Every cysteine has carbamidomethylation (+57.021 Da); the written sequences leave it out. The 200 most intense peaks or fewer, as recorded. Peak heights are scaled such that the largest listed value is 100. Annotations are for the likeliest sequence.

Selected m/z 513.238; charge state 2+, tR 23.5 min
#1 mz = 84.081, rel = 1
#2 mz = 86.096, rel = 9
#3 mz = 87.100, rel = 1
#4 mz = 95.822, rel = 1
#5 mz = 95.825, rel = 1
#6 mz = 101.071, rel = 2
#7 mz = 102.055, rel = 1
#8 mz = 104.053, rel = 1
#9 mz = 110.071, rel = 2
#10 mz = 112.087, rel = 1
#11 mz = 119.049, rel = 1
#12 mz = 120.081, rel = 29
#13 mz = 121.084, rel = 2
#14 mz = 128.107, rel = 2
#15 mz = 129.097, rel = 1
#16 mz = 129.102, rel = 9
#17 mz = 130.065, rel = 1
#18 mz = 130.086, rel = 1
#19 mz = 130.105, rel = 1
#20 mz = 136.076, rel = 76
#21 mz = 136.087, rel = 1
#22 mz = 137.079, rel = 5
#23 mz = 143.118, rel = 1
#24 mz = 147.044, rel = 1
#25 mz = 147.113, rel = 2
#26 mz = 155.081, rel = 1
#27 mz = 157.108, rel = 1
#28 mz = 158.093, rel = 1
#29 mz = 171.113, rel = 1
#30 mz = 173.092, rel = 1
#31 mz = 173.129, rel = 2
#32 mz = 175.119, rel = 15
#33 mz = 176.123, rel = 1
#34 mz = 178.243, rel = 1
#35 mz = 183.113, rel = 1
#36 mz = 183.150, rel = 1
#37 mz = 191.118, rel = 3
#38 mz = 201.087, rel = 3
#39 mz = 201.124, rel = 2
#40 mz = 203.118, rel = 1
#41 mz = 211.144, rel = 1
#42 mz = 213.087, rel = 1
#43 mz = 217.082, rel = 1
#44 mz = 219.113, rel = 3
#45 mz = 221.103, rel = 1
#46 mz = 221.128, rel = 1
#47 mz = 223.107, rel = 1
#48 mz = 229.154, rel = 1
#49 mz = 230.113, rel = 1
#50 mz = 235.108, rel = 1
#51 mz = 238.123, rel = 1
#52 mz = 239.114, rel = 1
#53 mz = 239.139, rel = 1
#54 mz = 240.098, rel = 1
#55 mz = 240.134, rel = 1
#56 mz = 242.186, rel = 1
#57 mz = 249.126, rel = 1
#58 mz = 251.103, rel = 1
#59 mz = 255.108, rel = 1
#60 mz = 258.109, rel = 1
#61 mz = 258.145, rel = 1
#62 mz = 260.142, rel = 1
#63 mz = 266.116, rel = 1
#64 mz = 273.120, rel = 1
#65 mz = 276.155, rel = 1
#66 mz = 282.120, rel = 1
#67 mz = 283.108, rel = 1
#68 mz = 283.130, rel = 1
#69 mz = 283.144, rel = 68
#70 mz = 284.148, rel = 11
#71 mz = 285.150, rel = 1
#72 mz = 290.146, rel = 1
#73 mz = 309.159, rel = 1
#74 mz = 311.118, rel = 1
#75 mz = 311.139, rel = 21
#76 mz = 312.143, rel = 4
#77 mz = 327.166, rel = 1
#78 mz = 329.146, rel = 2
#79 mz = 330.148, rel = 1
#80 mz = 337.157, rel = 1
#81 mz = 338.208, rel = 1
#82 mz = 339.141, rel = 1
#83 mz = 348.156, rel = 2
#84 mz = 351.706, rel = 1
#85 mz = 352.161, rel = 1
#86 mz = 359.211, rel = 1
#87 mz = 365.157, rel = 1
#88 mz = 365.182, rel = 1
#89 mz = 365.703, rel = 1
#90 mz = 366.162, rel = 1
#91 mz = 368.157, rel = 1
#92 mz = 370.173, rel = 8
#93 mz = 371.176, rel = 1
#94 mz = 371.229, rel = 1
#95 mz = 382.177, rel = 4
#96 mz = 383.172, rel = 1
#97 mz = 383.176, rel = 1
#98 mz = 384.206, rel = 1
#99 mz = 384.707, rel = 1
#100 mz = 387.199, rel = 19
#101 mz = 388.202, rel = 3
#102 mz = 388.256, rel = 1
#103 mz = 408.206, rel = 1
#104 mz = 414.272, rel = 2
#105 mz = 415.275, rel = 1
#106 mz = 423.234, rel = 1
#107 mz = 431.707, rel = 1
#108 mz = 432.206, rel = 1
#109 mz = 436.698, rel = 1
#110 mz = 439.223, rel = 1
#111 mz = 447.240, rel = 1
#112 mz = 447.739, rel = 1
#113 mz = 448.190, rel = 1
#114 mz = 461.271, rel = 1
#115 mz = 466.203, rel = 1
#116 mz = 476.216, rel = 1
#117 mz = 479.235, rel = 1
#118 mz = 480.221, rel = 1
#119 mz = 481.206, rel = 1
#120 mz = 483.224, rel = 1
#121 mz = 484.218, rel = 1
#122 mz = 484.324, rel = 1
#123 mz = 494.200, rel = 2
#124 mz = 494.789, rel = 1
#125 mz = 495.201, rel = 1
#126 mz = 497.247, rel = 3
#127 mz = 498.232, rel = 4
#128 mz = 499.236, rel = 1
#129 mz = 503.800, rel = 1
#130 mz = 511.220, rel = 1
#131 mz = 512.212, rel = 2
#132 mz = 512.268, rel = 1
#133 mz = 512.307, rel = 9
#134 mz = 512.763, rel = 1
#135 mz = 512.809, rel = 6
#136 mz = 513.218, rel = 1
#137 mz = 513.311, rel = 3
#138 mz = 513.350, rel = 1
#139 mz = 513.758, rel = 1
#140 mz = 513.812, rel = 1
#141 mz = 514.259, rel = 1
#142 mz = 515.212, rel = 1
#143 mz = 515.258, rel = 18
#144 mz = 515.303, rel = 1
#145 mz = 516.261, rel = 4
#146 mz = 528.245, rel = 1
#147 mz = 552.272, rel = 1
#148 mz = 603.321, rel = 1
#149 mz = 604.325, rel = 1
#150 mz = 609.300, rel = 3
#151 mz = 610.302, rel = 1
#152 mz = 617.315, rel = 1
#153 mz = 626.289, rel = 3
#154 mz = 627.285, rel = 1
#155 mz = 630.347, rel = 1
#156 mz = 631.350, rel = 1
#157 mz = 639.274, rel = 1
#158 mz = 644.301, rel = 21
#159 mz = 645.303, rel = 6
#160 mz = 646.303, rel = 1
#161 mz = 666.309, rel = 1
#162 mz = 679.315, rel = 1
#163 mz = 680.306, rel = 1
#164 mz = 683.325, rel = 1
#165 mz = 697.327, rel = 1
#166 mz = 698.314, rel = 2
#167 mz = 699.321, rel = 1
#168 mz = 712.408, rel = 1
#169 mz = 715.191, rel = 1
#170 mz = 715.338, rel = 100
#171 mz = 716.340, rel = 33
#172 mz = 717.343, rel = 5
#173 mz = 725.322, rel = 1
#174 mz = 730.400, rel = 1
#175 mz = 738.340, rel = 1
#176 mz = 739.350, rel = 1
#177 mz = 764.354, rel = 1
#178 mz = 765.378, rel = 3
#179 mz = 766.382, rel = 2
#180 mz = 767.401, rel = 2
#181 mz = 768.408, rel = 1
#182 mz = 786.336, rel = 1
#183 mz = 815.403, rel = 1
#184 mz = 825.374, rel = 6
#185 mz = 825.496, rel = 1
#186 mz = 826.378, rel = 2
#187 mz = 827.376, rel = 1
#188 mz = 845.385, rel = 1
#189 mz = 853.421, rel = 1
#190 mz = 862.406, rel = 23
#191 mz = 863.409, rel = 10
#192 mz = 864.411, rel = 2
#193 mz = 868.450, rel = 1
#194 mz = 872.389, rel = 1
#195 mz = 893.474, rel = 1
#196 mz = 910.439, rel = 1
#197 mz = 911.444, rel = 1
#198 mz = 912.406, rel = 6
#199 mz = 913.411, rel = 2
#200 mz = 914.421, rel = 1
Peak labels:
| m/z | ion |
|---|---|
| 101.071 | imm. Q |
| 102.055 | imm. E |
| 112.087 | imm. R-NH3 |
| 120.081 | imm. F |
| 121.084 | imm. F isotope |
| 136.076 | imm. Y |
| 137.079 | imm. Y isotope |
| 157.108 | y1-H2O |
| 158.093 | y1-NH3 |
| 173.092 | internal AE-CO |
| 175.119 | y1 |
| 176.123 | y1 isotope |
| 191.118 | internal FA-CO |
| 201.087 | internal AE |
| 213.087 | internal PD |
| 219.113 | internal FA |
| 230.113 | internal EQ-CO |
| 240.098 | internal EQ-H2O |
| 249.126 | y4-H2O^2 |
| 258.109 | internal EQ |
| 273.120 | y2-NH3 |
| 283.144 | a2 |
| 284.148 | a2 isotope |
| 285.150 | a2 2nd isotope |
| 290.146 | y2 |
| 311.139 | b2 |
| 312.143 | b2 isotope |
| 329.146 | internal AEQ |
| 330.148 | internal FAE-H2O |
| 348.156 | internal FAE |
| 370.173 | y3-NH3 |
| 371.176 | y3-NH3 isotope |
| 382.177 | b3 |
| 387.199 | y3 |
| 388.202 | y3 isotope |
| 431.707 | y7^2 |
| 432.206 | y7^2 isotope |
| 476.216 | internal FAEQ |
| 483.224 | a4 |
| 497.247 | y4-H2O |
| 498.232 | y4-NH3 |
| 499.236 | y4-NH3 isotope |
| 511.220 | b4 |
| 515.258 | y4 |
| 516.261 | y4 isotope |
| 626.289 | y5-H2O |
| 639.274 | b5 |
| 644.301 | y5 |
| 645.303 | y5 isotope |
| 646.303 | y5 2nd isotope |
| 697.327 | y6-H2O |
| 698.314 | y6-NH3 |
| 699.321 | y6-NH3 isotope |
| 715.338 | y6 |
| 716.340 | y6 isotope |
| 717.343 | y6 2nd isotope |
| 845.385 | y7-NH3 |
| 862.406 | y7 |
| 863.409 | y7 isotope |
| 864.411 | y7 2nd isotope |
Candidates, best first: {"YFAEQPDR": 0.99}
PTMs: none
Observed mass: 1024.461 Da
Residues the ladder does not order: none
Another precursor seems to contribute: ISSEGETFR/2 at m/z 513.25, with b2 201.124, y3 423.234, y5 609.300, y6 738.340, y7 825.374, y8 912.406

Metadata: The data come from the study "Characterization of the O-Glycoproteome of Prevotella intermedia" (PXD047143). The analysed material came from Prevotella intermedia ATCC 25611 = DSM 20706. Recorded for this sample: strain: ATCC 25611. The proteins had been digested by trypsin. Note that the data were acquired on Orbitrap Fusion Lumos with HCD fragmentation.